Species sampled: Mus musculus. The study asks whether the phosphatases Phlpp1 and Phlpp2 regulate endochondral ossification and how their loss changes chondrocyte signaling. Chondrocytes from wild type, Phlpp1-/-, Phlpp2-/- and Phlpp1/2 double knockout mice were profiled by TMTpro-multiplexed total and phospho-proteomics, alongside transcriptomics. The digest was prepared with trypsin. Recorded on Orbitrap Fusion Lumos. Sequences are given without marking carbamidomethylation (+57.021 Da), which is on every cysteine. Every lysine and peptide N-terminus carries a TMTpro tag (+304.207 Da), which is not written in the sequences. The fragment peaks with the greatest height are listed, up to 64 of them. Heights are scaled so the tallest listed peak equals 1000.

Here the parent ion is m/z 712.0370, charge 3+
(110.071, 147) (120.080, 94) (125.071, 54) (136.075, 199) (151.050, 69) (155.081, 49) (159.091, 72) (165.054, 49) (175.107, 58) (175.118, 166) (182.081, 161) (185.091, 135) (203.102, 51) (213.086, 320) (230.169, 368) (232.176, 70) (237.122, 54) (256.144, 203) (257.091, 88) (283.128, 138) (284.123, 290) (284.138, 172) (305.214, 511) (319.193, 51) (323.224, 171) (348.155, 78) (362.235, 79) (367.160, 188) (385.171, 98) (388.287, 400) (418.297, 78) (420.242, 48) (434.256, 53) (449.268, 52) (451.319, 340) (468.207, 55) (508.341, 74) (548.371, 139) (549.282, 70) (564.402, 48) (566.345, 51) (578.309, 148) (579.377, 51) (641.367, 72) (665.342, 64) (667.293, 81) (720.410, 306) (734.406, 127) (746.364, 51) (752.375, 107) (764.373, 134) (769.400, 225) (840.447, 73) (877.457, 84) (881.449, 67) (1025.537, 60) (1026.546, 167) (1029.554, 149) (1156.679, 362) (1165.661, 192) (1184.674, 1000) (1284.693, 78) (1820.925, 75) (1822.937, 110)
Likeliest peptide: GSESSKPWPDATTY
Estimated confidence: 0.99
Next best: n/a
Formula: C83[13C]14H146N18[15N]4O31; Calculated mass: 2133.0875 Da; Intensity explained: 39%; Neutral mass: 2133.089 Da; Order taken from the database: P9-D10, A11-T12
Fragment ions: immonium Y at 136.075; immonium W at 159.091; y1 at 182.081; y2 at 283.128; internal-PDA at 284.123; cleaved tag at 305.214; b1 at 362.235; internal-PDAT at 385.171; b2 at 449.268; b3 at 578.309; b7²⁺ at 641.367; b4 at 665.342; y6 at 667.293; b8²⁺ at 734.406; b5 at 752.375; b10²⁺ at 840.447; a6 at 1156.679; b6 at 1184.674